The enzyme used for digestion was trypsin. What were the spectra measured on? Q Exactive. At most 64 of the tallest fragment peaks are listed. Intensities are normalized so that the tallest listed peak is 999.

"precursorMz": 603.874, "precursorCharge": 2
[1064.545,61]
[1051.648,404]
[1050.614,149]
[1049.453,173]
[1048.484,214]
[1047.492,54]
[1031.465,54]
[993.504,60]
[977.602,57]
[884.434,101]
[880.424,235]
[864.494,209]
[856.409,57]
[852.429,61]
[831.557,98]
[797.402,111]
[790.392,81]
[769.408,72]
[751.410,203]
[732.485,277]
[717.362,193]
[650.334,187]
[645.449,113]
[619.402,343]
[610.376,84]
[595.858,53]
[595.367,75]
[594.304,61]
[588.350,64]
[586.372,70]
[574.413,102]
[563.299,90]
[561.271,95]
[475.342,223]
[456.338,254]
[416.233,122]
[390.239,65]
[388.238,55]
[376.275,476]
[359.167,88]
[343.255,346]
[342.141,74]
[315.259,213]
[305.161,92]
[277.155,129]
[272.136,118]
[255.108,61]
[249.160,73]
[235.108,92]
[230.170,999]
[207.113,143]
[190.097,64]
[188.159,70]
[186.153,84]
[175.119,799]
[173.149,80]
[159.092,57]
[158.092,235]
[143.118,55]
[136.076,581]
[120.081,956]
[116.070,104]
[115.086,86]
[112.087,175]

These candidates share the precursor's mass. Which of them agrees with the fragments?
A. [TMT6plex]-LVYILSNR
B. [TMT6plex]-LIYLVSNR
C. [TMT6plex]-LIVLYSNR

Choice B, [TMT6plex]-LIYLVSNR.

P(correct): 0.99
Peak identities:
112.087,R-NH3 immonium
136.076,Y immonium
158.092,y1-NH3
175.119,y1
230.170,intact tag
272.136,y2-NH3
315.259,a1
343.255,b1
359.167,y3-NH3
390.239,IYL internal
456.338,b2
588.350,y5
619.402,b3
732.485,b4
751.410,y6
831.557,b5
864.494,y7
Probable co-eluting peptide: [TMT6plex]-GEFSFSFR, charge 2, m/z 603.31; its peaks: b2 416.233, b3 563.299, b4 650.334, y6 790.392, b5 797.402, b6 884.434